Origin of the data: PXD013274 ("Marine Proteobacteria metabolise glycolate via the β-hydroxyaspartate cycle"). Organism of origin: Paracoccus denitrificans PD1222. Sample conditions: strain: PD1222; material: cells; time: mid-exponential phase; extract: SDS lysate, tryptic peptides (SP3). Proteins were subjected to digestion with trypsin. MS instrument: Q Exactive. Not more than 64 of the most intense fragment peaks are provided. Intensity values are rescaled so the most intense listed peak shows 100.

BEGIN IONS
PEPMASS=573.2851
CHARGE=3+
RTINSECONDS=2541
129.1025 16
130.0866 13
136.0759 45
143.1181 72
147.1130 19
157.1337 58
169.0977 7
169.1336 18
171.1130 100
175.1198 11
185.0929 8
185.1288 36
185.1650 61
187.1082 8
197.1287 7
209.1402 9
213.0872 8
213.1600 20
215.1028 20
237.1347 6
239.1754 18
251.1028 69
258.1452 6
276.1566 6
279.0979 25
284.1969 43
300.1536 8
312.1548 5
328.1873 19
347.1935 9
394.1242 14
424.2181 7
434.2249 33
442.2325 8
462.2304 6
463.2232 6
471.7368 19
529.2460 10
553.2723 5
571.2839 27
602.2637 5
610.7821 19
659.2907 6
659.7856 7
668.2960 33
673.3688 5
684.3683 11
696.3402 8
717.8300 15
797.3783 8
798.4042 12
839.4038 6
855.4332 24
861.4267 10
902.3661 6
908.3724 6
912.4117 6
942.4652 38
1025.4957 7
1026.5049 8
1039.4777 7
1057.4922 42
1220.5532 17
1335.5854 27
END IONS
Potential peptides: {"VALVDYDSGNLHSAEK": "99%"}
Mods: none | Elemental formula: C74H116N20O27 | Calculated monoisotopic mass: 1716.8319 Da | Precursor mass error: +0.9 ppm | Bond coverage: 14 of 15 | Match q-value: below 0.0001 | Protein: Imidazole glycerol phosphate synthase subunit HisH (hisH, A1B385) | Residues: 3-18 | Taxon: Paracoccus denitrificans | Precursor neutral mass: 1716.833 Da | Order not shown by the fragments: V1-A2
Assigned peaks: 129.1025 (y1-H2O), 130.0866 (y1-NH3), 136.0759 (Y immonium), 143.1181 (a2), 147.1130 (y1), 171.1130 (b2), 185.1650 (internal LV-CO), 187.1082 (internal VD-CO), 213.1600 (internal LV), 215.1028 (internal VD), 251.1028 (internal DY-CO), 258.1452 (y2-H2O), 276.1566 (y2), 279.0979 (internal DY), 284.1969 (b3), 328.1873 (internal LVD), 347.1935 (y3), 394.1242 (internal DYD), 434.2249 (y4), 463.2232 (y9-NH3++), 471.7368 (y9++), 529.2460 (y10++), 553.2723 (y5-H2O), 571.2839 (y5), 602.2637 (y11-NH3++), 610.7821 (y11++), 659.2907 (y12-H2O++), 659.7856 (y12-NH3++), 668.2960 (y12++), 684.3683 (y6), 717.8300 (y13++), 798.4042 (y7), 855.4332 (y8), 942.4652 (y9), 1039.4777 (y10-H2O), 1057.4922 (y10), 1220.5532 (y11), 1335.5854 (y12)
Another precursor seems to contribute: AIDPVDSPDDHVIDTPHTADR (4+), giving 175.1198 (y1), 185.1288 (b2), 300.1536 (b3), 462.2304 (y4), 696.3402 (y6), 1025.4957 (y9)